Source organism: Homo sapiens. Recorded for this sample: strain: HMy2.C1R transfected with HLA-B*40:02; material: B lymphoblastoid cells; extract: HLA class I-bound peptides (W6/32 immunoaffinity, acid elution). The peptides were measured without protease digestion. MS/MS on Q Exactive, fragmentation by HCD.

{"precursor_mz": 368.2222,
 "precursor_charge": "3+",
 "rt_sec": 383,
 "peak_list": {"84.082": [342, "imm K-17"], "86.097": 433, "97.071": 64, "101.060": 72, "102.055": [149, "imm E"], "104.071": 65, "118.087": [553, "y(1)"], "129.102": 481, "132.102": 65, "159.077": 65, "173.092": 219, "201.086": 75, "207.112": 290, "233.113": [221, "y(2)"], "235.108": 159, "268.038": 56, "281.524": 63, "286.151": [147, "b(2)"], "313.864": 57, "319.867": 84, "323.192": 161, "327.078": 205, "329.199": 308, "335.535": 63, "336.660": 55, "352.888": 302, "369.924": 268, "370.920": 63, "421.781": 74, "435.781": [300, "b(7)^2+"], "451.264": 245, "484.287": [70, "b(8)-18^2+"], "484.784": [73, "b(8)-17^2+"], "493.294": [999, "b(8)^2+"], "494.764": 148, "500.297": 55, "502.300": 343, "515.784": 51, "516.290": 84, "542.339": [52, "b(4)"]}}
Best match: REKKKTVDV
Confidence: 90%
PTMs: none; Molecular formula: C47H87N15O15; Bond coverage: 4 of 8; Protein: Protein mono-ADP-ribosyltransferase PARP14 (PARP14, Q460N5); Residues: 1561-1569; Observed mass: 1101.645 Da